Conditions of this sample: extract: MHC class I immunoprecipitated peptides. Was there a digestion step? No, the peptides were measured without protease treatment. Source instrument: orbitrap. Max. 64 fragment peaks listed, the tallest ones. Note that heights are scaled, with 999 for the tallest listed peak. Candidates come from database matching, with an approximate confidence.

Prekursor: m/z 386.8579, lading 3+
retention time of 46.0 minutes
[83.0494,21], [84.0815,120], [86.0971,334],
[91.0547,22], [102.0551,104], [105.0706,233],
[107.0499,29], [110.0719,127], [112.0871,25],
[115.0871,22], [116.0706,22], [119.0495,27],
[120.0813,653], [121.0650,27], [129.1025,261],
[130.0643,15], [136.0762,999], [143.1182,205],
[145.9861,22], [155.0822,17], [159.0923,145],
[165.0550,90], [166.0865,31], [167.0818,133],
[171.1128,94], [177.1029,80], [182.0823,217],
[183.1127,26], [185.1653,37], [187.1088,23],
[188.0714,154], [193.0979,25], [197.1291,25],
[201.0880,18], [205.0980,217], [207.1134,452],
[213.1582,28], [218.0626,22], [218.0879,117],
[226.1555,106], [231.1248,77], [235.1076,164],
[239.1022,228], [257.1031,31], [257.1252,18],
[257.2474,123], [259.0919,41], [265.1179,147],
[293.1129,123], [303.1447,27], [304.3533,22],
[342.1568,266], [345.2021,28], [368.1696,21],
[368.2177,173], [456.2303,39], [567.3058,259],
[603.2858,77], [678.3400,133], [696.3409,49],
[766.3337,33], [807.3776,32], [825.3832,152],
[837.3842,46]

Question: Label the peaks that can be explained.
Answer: 205.0980 = y1, 342.1568 = y2, 567.3058 = y4, 696.3409 = y5, 825.3832 = y6, 171.1128 = b2, 678.3400 = y5-18, 807.3776 = y6-18, 143.1182 = a2, 84.0815 = immonium K-17, 102.0551 = immonium E, 110.0719 = immonium H, 136.0762 = immonium Y, 159.0923 = immonium W

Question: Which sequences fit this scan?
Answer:
#1 VAYEEPKHW (prob. 0.99)

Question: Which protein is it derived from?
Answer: Mothers against decapentaplegic homolog 5 (SMAD5, Q99717), residues 263 to 271; number of other genes with the same peptide: 1.

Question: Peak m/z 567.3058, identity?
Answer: The peak at m/z 567.3058 is assigned to y4, which represents the last 4 residues (PKHW), charge 1+.

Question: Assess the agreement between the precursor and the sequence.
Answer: By calculation the m/z is 386.8575, which means an error of +1.1 ppm.

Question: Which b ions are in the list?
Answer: b2.